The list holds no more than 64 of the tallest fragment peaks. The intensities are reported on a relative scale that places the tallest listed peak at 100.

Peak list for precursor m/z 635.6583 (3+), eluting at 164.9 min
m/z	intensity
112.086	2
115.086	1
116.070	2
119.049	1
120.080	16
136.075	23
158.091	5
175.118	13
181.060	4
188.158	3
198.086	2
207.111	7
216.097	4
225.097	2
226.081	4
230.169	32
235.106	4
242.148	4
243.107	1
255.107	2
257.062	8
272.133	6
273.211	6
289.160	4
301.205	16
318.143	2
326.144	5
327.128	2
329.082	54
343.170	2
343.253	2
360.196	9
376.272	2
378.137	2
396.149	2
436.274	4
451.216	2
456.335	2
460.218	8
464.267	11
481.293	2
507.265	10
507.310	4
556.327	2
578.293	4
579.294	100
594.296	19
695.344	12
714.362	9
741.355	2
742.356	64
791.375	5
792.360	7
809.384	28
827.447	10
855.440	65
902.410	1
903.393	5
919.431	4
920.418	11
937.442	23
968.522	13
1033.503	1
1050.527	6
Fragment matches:
| m/z | ion |
|---|---|
| 112.09 | imm. R-NH3 |
| 120.08 | imm. F |
| 136.08 | imm. Y |
| 158.09 | y1-NH3 |
| 175.12 | y1 |
| 198.09 | internal-NT-H2O |
| 207.11 | internal-SF-CO |
| 216.10 | internal-NT |
| 230.17 | tag ion |
| 235.11 | internal-SF |
| 242.15 | internal-IQ |
| 243.11 | internal-QN |
| 272.13 | y2-NH3 |
| 273.21 | a1 |
| 289.16 | y2 |
| 301.21 | b1 |
| 343.17 | y3-NH3 |
| 360.20 | y3 |
| 436.27 | a2 |
| 460.22 | y8-H2O 2+ |
| 464.27 | b2 |
| 507.27 | y4 |
| 579.29 | b3 |
| 594.30 | y5 |
| 695.34 | y6 |
| 714.36 | a4 |
| 742.36 | b4 |
| 791.38 | y7-H2O |
| 792.36 | y7-NH3 |
| 809.38 | y7 |
| 827.45 | a5 |
| 855.44 | b5 |
| 919.43 | y8-H2O |
| 920.42 | y8-NH3 |
| 937.44 | y8 |
| 968.52 | b6 |
| 1033.50 | y9-NH3 |
| 1050.53 | y9 |
Proposed peptides:
* [+229.1629]-AYDYLIQNTSFANR, 99%
Mods: a TMT 6/10/11-plex tag on the N-terminus
Molecular formula: C83[13C]4H130N21[15N]O26
Calculated mass: 1903.9631 Da
Precursor mass error: -5.3 ppm
Bonds covered: 13 of 13
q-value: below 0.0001

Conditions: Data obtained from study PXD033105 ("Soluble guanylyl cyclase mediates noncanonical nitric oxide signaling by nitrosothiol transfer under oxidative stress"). The study covers Mus musculus and Rattus norvegicus. The study asks how soluble guanylyl cyclase (GC1) alpha subunit transfers nitrosothiols to other proteins (transnitrosation) under oxidative stress, including to oxidized thioredoxin 1 and RhoA. Cysteine S-nitrosation targets were identified by TMT-labelled quantitative proteomics with biotin-switch enrichment of modified peptides. Protease: trypsin. Which instrument? Q Exactive HF.